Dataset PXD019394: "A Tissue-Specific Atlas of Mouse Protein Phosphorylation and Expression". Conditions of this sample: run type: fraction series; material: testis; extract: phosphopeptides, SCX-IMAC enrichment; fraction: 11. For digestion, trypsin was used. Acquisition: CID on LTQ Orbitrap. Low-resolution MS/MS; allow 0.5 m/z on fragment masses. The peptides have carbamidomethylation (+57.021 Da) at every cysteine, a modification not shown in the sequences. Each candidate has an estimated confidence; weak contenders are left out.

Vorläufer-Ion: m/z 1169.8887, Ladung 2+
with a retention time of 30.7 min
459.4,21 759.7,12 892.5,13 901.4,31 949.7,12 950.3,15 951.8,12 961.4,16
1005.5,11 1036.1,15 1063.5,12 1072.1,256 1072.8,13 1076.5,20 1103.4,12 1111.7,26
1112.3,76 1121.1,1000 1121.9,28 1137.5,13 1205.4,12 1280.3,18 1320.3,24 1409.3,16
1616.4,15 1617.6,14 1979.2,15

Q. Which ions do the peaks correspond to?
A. 459.4 is y4 | 1320.3 is y11 | 1036.1 is b9-H3PO4 | 1280.3 is b11-H3PO4 | 1409.3 is b12-H3PO4 | 1121.1 is precursor-H3PO4++

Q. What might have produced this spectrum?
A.
#1 (-17.03)-QEAES(+79.97)DS(+79.97)EDEDEEEDVGKR: near certain

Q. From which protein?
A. Isoform 2 of Protein MAK16 homolog (Mak16, Q8BGS0-2), residues 193 to 211.

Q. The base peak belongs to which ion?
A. Peak m/z 1121.1 -> precursor-H3PO4++: the whole peptide after loss of phosphoric acid.

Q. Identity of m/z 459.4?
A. Peak at m/z 459.4, assigned y4: the last 4 residues (VGKR), charge 1+.